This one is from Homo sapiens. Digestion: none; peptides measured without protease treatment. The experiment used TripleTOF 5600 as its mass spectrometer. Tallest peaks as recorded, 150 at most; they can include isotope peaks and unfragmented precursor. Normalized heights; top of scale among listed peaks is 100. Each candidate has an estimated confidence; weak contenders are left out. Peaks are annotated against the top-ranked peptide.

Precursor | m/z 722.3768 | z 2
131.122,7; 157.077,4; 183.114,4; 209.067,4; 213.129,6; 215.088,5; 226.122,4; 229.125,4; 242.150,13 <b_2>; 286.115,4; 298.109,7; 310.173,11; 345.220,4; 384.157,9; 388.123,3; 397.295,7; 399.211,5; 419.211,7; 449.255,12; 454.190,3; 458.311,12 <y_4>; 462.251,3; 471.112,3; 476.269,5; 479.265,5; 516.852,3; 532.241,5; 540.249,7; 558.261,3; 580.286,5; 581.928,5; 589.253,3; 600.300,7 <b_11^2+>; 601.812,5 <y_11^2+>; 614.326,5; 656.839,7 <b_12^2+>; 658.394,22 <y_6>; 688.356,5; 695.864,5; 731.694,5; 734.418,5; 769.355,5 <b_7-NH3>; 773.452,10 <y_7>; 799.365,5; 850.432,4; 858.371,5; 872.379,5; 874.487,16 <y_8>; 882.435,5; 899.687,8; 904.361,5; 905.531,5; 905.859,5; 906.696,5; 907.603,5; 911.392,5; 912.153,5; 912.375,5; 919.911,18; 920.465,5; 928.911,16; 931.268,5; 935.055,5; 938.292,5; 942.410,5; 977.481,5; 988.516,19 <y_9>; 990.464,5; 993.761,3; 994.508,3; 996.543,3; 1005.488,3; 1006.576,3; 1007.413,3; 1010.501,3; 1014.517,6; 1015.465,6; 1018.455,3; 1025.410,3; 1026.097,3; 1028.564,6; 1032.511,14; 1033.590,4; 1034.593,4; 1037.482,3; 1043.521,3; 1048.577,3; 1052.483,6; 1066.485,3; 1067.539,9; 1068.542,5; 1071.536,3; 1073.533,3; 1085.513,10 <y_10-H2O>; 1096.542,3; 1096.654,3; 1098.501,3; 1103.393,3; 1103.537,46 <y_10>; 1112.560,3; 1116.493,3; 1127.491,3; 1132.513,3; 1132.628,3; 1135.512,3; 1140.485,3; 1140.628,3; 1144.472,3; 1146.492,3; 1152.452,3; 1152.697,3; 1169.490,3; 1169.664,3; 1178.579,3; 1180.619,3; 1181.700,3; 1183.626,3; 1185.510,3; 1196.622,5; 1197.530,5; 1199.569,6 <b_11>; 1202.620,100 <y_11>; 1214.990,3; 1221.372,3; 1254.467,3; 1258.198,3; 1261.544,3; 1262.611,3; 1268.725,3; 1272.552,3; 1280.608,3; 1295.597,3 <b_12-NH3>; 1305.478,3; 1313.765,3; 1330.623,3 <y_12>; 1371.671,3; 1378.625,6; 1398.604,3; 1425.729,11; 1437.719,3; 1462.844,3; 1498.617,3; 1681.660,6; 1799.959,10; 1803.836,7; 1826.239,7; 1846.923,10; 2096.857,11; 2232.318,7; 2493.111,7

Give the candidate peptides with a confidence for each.
IQVDNTDAEGRLI, confident, 99%

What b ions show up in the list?
b2, b11 and b12.

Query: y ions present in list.
y4, y6, y7, y8, y9, y10, y11 and y12.